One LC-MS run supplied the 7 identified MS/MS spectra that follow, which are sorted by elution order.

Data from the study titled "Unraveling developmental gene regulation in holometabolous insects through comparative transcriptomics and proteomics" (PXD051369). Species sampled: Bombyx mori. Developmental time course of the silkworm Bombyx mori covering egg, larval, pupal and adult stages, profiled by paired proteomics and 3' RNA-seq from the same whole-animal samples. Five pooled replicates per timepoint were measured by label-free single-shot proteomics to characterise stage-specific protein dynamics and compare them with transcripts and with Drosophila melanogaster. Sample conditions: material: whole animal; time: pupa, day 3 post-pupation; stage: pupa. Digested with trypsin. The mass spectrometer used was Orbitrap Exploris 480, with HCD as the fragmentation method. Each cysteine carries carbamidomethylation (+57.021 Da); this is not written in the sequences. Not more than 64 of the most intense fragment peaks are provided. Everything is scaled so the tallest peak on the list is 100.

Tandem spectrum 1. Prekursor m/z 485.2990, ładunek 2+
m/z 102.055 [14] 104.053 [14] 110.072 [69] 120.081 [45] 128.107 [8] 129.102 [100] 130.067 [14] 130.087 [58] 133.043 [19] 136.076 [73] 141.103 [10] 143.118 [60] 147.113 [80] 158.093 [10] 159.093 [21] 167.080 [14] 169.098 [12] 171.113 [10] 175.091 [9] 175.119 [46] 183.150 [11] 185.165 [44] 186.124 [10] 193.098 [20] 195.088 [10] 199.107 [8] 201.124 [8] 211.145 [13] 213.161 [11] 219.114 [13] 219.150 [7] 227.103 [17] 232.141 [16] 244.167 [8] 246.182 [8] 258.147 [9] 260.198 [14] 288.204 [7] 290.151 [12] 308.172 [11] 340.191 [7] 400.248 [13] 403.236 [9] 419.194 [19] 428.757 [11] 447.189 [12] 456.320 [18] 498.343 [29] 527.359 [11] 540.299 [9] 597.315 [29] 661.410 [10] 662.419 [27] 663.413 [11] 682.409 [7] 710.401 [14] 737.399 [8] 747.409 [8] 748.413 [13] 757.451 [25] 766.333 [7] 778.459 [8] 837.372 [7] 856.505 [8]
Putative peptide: IGHAFALIK
Est. probability: 99%
Fragment assignments:
m/z 102.055 [14](?) 104.053 [14](?) 110.072 [69](imm(H)) 120.081 [45](imm(F)) 128.107 [8](?) 129.102 [100](y1-18) 130.067 [14](?) 130.087 [58](y1-17) 133.043 [19](?) 136.076 [73](?) 141.103 [10](?) 143.118 [60](a2) 147.113 [80](y1) 158.093 [10](?) 159.093 [21](?) 167.080 [14](?) 169.098 [12](?) 171.113 [10](b2) 175.091 [9](?) 175.119 [46](?) 183.150 [11](?) 185.165 [44](?) 186.124 [10](?) 193.098 [20](?) 195.088 [10](?) 199.107 [8](?) 201.124 [8](?) 211.145 [13](?) 213.161 [11](?) 219.114 [13](?) 219.150 [7](?) 227.103 [17](?) 232.141 [16](?) 244.167 [8](?) 246.182 [8](?) 258.147 [9](?) 260.198 [14](y2) 288.204 [7](?) 290.151 [12](int(AFA)) 308.172 [11](b3) 340.191 [7](?) 400.248 [13](y7^2+) 403.236 [9](int(AFAL)) 419.194 [19](?) 428.757 [11](y8^2+) 447.189 [12](?) 456.320 [18](?) 498.343 [29](?) 527.359 [11](?) 540.299 [9](?) 597.315 [29](b6) 661.410 [10](?) 662.419 [27](y6) 663.413 [11](?) 682.409 [7](a7) 710.401 [14](b7) 737.399 [8](?) 747.409 [8](?) 748.413 [13](?) 757.451 [25](?) 766.333 [7](?) 778.459 [8](?) 837.372 [7](?) 856.505 [8](y8)

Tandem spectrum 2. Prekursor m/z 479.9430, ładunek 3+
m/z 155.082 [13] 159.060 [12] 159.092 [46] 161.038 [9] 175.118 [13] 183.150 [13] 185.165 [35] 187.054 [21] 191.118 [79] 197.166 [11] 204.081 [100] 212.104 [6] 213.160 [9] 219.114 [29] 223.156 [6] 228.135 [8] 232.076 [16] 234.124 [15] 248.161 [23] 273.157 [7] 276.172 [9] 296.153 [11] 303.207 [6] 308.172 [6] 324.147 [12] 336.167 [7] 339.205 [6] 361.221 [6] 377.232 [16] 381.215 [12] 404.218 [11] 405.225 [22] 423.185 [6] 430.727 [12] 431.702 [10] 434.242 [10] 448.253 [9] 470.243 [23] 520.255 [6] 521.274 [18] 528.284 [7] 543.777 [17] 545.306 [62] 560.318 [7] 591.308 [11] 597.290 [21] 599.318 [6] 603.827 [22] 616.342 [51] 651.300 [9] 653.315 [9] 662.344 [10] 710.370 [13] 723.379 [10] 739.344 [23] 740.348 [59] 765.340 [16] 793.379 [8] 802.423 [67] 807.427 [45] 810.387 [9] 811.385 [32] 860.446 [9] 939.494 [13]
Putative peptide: KINFKPLSESFK
Est. probability: 90%
Fragment assignments:
m/z 155.082 [13](?) 159.060 [12](?) 159.092 [46](?) 161.038 [9](?) 175.118 [13](?) 183.150 [13](?) 185.165 [35](?) 187.054 [21](?) 191.118 [79](?) 197.166 [11](?) 204.081 [100](?) 212.104 [6](?) 213.160 [9](?) 219.114 [29](?) 223.156 [6](?) 228.135 [8](?) 232.076 [16](?) 234.124 [15](?) 248.161 [23](?) 273.157 [7](?) 276.172 [9](y2-18) 296.153 [11](?) 303.207 [6](?) 308.172 [6](?) 324.147 [12](?) 336.167 [7](?) 339.205 [6](b3-17) 361.221 [6](?) 377.232 [16](?) 381.215 [12](y3) 404.218 [11](y7^2+) 405.225 [22](?) 423.185 [6](?) 430.727 [12](?) 431.702 [10](?) 434.242 [10](?) 448.253 [9](?) 470.243 [23](?) 520.255 [6](?) 521.274 [18](?) 528.284 [7](?) 543.777 [17](?) 545.306 [62](?) 560.318 [7](?) 591.308 [11](?) 597.290 [21](y5) 599.318 [6](?) 603.827 [22](?) 616.342 [51](?) 651.300 [9](?) 653.315 [9](?) 662.344 [10](?) 710.370 [13](y6) 723.379 [10](?) 739.344 [23](?) 740.348 [59](?) 765.340 [16](?) 793.379 [8](?) 802.423 [67](?) 807.427 [45](y7) 810.387 [9](?) 811.385 [32](?) 860.446 [9](?) 939.494 [13](?)
Likely interfering peptide: FASMSWTK, 2+, precursor 479.23. Ions: b2 (219.11), y2 (248.16), y3 (434.24), y4 (521.27), y6 (739.34), y7 (810.39)

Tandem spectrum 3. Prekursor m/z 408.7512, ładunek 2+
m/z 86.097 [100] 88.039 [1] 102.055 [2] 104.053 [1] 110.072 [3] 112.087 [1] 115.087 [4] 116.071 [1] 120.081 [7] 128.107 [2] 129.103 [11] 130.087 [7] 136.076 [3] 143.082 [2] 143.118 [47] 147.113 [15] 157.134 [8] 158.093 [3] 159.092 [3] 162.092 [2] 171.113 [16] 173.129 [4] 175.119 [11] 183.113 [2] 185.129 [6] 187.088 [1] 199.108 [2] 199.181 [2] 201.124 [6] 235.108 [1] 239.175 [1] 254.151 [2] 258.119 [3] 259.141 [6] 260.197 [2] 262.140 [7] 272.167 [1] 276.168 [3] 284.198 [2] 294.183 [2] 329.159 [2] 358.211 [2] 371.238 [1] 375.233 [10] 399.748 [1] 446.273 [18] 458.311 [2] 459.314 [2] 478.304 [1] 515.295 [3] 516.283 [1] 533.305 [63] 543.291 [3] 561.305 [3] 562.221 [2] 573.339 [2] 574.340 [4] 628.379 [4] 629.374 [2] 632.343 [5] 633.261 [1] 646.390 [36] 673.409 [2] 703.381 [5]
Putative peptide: GLLSAVTR
Est. probability: 99%
Fragment assignments:
m/z 86.097 [100](imm(L/I)) 88.039 [1](?) 102.055 [2](?) 104.053 [1](?) 110.072 [3](?) 112.087 [1](imm(R-17)) 115.087 [4](?) 116.071 [1](?) 120.081 [7](?) 128.107 [2](?) 129.103 [11](?) 130.087 [7](?) 136.076 [3](?) 143.082 [2](?) 143.118 [47](a2) 147.113 [15](?) 157.134 [8](?) 158.093 [3](y1-17) 159.092 [3](?) 162.092 [2](?) 171.113 [16](b2) 173.129 [4](int(LS-28)) 175.119 [11](y1) 183.113 [2](int(LS-18)) 185.129 [6](?) 187.088 [1](?) 199.108 [2](?) 199.181 [2](?) 201.124 [6](int(LS)) 235.108 [1](?) 239.175 [1](?) 254.151 [2](?) 258.119 [3](?) 259.141 [6](y2-17) 260.197 [2](?) 262.140 [7](?) 272.167 [1](?) 276.168 [3](y2) 284.198 [2](b3) 294.183 [2](?) 329.159 [2](?) 358.211 [2](y3-17) 371.238 [1](y7-18^2+) 375.233 [10](y3) 399.748 [1](precursor-18^2+) 446.273 [18](y4) 458.311 [2](?) 459.314 [2](?) 478.304 [1](?) 515.295 [3](y5-18) 516.283 [1](y5-17) 533.305 [63](y5) 543.291 [3](?) 561.305 [3](?) 562.221 [2](?) 573.339 [2](?) 574.340 [4](?) 628.379 [4](y6-18) 629.374 [2](?) 632.343 [5](?) 633.261 [1](?) 646.390 [36](y6) 673.409 [2](?) 703.381 [5](?)

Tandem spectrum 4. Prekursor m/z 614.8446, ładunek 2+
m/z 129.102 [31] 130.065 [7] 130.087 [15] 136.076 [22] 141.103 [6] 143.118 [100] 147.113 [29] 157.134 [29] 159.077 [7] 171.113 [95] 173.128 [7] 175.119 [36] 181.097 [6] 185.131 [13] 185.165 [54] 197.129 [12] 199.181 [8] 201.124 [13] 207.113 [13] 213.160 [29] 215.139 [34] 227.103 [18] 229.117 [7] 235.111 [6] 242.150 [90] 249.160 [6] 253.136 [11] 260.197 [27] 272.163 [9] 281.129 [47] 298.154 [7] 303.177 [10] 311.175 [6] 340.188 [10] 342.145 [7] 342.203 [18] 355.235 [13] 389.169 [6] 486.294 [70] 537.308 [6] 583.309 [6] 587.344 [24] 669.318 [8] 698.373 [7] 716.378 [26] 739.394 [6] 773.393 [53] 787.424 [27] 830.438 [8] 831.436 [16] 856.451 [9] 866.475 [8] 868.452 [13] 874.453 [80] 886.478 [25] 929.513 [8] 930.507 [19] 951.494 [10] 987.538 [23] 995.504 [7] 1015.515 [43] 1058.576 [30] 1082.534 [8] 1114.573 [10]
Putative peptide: AVALSAETPEIK
Est. probability: 99%
Fragment assignments:
m/z 129.102 [31](y1-18) 130.065 [7](?) 130.087 [15](y1-17) 136.076 [22](?) 141.103 [6](?) 143.118 [100](a2) 147.113 [29](y1) 157.134 [29](int(AL-28)) 159.077 [7](int(SA)) 171.113 [95](b2) 173.128 [7](int(LS-28)) 175.119 [36](?) 181.097 [6](?) 185.131 [13](int(AL)) 185.165 [54](?) 197.129 [12](?) 199.181 [8](?) 201.124 [13](int(LS)) 207.113 [13](?) 213.160 [29](?) 215.139 [34](?) 227.103 [18](int(PE)) 229.117 [7](?) 235.111 [6](?) 242.150 [90](b3) 249.160 [6](?) 253.136 [11](?) 260.197 [27](y2) 272.163 [9](int(ALS)) 281.129 [47](?) 298.154 [7](?) 303.177 [10](?) 311.175 [6](?) 340.188 [10](int(PEI)) 342.145 [7](?) 342.203 [18](?) 355.235 [13](b4) 389.169 [6](int(SAET)) 486.294 [70](y4) 537.308 [6](?) 583.309 [6](?) 587.344 [24](y5) 669.318 [8](?) 698.373 [7](y6-18) 716.378 [26](y6) 739.394 [6](?) 773.393 [53](?) 787.424 [27](y7) 830.438 [8](?) 831.436 [16](?) 856.451 [9](y8-18) 866.475 [8](?) 868.452 [13](?) 874.453 [80](y8) 886.478 [25](?) 929.513 [8](?) 930.507 [19](?) 951.494 [10](?) 987.538 [23](y9) 995.504 [7](?) 1015.515 [43](?) 1058.576 [30](y10) 1082.534 [8](?) 1114.573 [10](?)

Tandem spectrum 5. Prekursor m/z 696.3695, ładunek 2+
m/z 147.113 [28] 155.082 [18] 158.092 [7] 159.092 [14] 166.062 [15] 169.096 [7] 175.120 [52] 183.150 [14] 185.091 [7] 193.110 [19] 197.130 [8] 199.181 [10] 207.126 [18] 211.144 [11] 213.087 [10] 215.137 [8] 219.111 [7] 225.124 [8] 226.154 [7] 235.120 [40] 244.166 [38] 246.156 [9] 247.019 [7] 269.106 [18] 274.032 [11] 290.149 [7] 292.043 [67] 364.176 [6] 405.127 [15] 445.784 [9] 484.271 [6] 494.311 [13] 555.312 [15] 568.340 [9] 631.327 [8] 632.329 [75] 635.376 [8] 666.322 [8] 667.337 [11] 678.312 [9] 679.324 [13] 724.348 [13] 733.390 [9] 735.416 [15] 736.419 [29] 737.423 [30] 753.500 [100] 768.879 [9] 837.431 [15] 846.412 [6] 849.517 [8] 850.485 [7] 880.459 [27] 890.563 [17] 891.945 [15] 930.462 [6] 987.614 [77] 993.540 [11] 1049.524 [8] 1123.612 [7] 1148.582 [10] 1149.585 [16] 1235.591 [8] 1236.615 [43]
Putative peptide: HMLDLNIPDVPK
Est. probability: 90%
Fragment assignments:
m/z 147.113 [28](y1) 155.082 [18](?) 158.092 [7](?) 159.092 [14](?) 166.062 [15](?) 169.096 [7](?) 175.120 [52](?) 183.150 [14](?) 185.091 [7](?) 193.110 [19](?) 197.130 [8](?) 199.181 [10](?) 207.126 [18](?) 211.144 [11](?) 213.087 [10](?) 215.137 [8](?) 219.111 [7](?) 225.124 [8](?) 226.154 [7](y2-18) 235.120 [40](?) 244.166 [38](y2) 246.156 [9](?) 247.019 [7](?) 269.106 [18](b2) 274.032 [11](?) 290.149 [7](?) 292.043 [67](?) 364.176 [6](b3-18) 405.127 [15](?) 445.784 [9](?) 484.271 [6](?) 494.311 [13](?) 555.312 [15](y5) 568.340 [9](?) 631.327 [8](?) 632.329 [75](?) 635.376 [8](?) 666.322 [8](?) 667.337 [11](?) 678.312 [9](?) 679.324 [13](?) 724.348 [13](b6) 733.390 [9](?) 735.416 [15](?) 736.419 [29](?) 737.423 [30](?) 753.500 [100](?) 768.879 [9](?) 837.431 [15](b7) 846.412 [6](?) 849.517 [8](?) 850.485 [7](?) 880.459 [27](?) 890.563 [17](?) 891.945 [15](?) 930.462 [6](?) 987.614 [77](?) 993.540 [11](y9-17) 1049.524 [8](b9) 1123.612 [7](?) 1148.582 [10](b10) 1149.585 [16](?) 1235.591 [8](?) 1236.615 [43](?)

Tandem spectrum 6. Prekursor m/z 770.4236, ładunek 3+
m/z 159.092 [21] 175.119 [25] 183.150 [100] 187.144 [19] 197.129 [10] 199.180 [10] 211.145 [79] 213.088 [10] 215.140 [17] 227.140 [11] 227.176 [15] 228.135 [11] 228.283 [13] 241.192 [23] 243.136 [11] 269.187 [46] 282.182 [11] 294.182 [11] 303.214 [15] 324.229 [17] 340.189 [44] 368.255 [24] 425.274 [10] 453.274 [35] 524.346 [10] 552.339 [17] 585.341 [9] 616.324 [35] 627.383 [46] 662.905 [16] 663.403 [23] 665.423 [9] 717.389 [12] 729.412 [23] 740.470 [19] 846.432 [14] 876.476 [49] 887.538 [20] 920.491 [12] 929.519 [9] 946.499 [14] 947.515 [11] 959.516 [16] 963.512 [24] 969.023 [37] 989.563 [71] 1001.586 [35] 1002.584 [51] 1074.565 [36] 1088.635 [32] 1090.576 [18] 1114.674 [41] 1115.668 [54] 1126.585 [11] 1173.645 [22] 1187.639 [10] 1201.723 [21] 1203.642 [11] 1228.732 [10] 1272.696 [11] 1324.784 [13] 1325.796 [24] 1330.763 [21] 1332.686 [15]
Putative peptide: GANPLAINLLELMLELDADKR
Est. probability: 90%
Fragment assignments:
m/z 159.092 [21](?) 175.119 [25](y1) 183.150 [100](?) 187.144 [19](?) 197.129 [10](?) 199.180 [10](?) 211.145 [79](?) 213.088 [10](?) 215.140 [17](?) 227.140 [11](?) 227.176 [15](?) 228.135 [11](?) 228.283 [13](?) 241.192 [23](?) 243.136 [11](?) 269.187 [46](?) 282.182 [11](?) 294.182 [11](?) 303.214 [15](y2) 324.229 [17](?) 340.189 [44](?) 368.255 [24](?) 425.274 [10](?) 453.274 [35](?) 524.346 [10](?) 552.339 [17](?) 585.341 [9](?) 616.324 [35](?) 627.383 [46](?) 662.905 [16](?) 663.403 [23](?) 665.423 [9](?) 717.389 [12](y6) 729.412 [23](?) 740.470 [19](?) 846.432 [14](y7) 876.476 [49](?) 887.538 [20](?) 920.491 [12](y16-17^2+) 929.519 [9](?) 946.499 [14](?) 947.515 [11](?) 959.516 [16](y8) 963.512 [24](?) 969.023 [37](?) 989.563 [71](?) 1001.586 [35](?) 1002.584 [51](?) 1074.565 [36](?) 1088.635 [32](?) 1090.576 [18](?) 1114.674 [41](?) 1115.668 [54](?) 1126.585 [11](?) 1173.645 [22](?) 1187.639 [10](?) 1201.723 [21](?) 1203.642 [11](y10) 1228.732 [10](?) 1272.696 [11](?) 1324.784 [13](?) 1325.796 [24](?) 1330.763 [21](?) 1332.686 [15](y11)

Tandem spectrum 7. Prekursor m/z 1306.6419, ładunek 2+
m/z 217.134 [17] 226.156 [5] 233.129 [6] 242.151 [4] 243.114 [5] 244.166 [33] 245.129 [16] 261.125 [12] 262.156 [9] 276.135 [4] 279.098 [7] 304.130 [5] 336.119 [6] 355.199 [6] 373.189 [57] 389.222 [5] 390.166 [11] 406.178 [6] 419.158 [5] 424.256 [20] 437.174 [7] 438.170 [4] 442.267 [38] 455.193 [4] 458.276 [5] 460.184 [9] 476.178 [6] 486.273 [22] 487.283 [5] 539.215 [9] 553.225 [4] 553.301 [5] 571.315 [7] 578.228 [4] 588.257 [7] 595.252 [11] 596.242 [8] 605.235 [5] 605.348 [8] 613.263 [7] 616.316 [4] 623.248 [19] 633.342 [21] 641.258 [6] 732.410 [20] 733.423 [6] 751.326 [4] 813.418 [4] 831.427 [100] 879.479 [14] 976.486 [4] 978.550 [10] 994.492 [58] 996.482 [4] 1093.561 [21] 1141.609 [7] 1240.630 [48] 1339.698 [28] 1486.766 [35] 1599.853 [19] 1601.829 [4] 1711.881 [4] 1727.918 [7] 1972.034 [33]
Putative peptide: GTYDGFPFQLFVFVYPYEPTPK
Est. probability: 99%
Fragment assignments:
m/z 217.134 [17](int(FP-28)) 226.156 [5](y2-18) 233.129 [6](int(YP-28)) 242.151 [4](int(QL)) 243.114 [5](?) 244.166 [33](y2) 245.129 [16](int(FP)) 261.125 [12](int(YP)) 262.156 [9](?) 276.135 [4](int(FQ)) 279.098 [7](int(YD)) 304.130 [5](b3-18) 336.119 [6](int(YDG)) 355.199 [6](?) 373.189 [57](int(PFQ)) 389.222 [5](int(FQL)) 390.166 [11](int(PYE)) 406.178 [6](?) 419.158 [5](b4-18) 424.256 [20](y4-18) 437.174 [7](?) 438.170 [4](?) 442.267 [38](y4) 455.193 [4](?) 458.276 [5](?) 460.184 [9](?) 476.178 [6](b5-18) 486.273 [22](int(PFQL)) 487.283 [5](?) 539.215 [9](?) 553.225 [4](?) 553.301 [5](y5-18) 571.315 [7](y5) 578.228 [4](?) 588.257 [7](?) 595.252 [11](?) 596.242 [8](?) 605.235 [5](?) 605.348 [8](?) 613.263 [7](a6) 616.316 [4](?) 623.248 [19](b6-18) 633.342 [21](int(PFQLF)) 641.258 [6](b6) 732.410 [20](int(PFQLFV)) 733.423 [6](?) 751.326 [4](?) 813.418 [4](y7-18) 831.427 [100](y7) 879.479 [14](?) 976.486 [4](y8-18) 978.550 [10](?) 994.492 [58](y8) 996.482 [4](?) 1093.561 [21](y9) 1141.609 [7](?) 1240.630 [48](y10) 1339.698 [28](y11) 1486.766 [35](y12) 1599.853 [19](y13) 1601.829 [4](?) 1711.881 [4](?) 1727.918 [7](y14) 1972.034 [33](y16)